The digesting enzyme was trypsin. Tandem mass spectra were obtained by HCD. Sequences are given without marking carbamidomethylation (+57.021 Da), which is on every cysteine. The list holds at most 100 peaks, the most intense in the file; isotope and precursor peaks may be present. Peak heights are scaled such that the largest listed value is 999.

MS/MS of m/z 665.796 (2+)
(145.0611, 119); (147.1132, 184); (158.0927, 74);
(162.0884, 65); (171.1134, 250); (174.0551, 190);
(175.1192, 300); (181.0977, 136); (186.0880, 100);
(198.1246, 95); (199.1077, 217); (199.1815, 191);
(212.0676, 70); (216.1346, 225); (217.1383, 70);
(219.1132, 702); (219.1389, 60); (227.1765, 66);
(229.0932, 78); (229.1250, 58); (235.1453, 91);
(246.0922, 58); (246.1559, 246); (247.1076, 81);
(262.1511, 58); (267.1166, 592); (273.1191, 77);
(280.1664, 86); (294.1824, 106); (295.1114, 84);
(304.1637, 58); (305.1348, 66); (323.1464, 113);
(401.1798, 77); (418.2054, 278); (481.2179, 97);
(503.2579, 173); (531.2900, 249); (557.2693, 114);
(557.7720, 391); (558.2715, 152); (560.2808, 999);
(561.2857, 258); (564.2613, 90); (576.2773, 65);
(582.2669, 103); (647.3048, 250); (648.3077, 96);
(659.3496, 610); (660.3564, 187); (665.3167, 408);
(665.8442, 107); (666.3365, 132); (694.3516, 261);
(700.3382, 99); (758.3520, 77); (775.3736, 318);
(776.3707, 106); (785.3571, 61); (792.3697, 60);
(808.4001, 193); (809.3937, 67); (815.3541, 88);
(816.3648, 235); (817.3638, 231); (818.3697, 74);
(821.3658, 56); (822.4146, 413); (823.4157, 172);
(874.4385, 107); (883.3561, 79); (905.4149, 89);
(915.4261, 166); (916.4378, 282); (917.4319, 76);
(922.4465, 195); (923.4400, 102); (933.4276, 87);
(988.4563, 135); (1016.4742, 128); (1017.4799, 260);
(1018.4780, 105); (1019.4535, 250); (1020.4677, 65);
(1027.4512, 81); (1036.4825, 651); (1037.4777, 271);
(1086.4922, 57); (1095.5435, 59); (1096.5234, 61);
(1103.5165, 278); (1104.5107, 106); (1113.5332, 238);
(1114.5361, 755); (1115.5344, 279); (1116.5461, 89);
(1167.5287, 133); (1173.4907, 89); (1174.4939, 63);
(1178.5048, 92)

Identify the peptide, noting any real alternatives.
- YMNNNYINER (confidence 0.99)

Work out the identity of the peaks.
175.1192 [y1+], 304.1637 [y2+], 418.2054 [y3+], 531.2900 [y4+], 694.3516 [y5+], 808.4001 [y6+], 922.4465 [y7+], 1036.4825 [y8+], 1167.5287 [y9+], 295.1114 [b2+], 158.0927 [y1-NH3+], 401.1798 [y3-NH3+], 905.4149 [y7-NH3+], 1019.4535 [y8-NH3+], 267.1166 [a2+], 1037.4777 [y8+ 13C]

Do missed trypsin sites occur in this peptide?
None were missed.

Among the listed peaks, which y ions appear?
y1, y2, y3, y4, y5, y6, y7, y8 and y9.